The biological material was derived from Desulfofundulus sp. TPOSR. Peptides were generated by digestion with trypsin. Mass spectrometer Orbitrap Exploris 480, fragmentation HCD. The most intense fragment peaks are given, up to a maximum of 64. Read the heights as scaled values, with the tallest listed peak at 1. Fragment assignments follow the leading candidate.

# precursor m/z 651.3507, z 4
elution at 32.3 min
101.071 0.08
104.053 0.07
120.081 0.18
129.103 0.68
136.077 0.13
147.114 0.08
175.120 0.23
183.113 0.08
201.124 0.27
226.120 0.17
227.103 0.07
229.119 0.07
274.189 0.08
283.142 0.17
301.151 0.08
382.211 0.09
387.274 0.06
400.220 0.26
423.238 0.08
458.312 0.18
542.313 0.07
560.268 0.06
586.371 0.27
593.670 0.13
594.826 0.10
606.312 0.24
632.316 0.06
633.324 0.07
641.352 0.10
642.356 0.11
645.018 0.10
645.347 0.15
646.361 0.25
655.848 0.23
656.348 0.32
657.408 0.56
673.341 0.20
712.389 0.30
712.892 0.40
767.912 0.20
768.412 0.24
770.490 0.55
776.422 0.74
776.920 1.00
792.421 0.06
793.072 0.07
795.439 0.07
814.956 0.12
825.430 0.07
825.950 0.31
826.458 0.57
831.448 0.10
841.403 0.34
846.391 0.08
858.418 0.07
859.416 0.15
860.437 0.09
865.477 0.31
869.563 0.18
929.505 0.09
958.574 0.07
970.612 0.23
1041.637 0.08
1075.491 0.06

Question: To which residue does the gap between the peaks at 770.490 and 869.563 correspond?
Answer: A residue mass of 99.068, that of valine (V), matches the observed gap of 99.073.

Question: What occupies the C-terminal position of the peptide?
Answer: It is arginine (R).

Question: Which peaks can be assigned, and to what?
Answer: immonium Q at 101.071; y1 at 175.120; a2 at 201.124; b2 at 229.119; y2 at 274.189; y3 at 387.274; y4 at 458.312; y5 at 586.371; y6 at 657.408; y23^3+ at 768.412; y7 at 770.490; b8-H2O at 841.403; b18-H2O^2+ at 858.418; b8 at 859.416; y8 at 869.563; y9 at 970.612

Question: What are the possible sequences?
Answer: EVATKTNDVAGDGTTTATVLAQAIVR - very strong, 99%

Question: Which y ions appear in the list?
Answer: y1, y2, y3, y4, y5, y6, y7, y8, y9 and y23.

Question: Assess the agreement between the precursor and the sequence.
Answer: The error is +4.9 ppm relative to the theoretical m/z of 651.3475.

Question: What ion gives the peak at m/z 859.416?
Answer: The peak at m/z 859.416 belongs to b8, i.e. the first 8 residues (EVATKTND), charge 1+.

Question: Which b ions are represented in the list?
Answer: b2 and b8.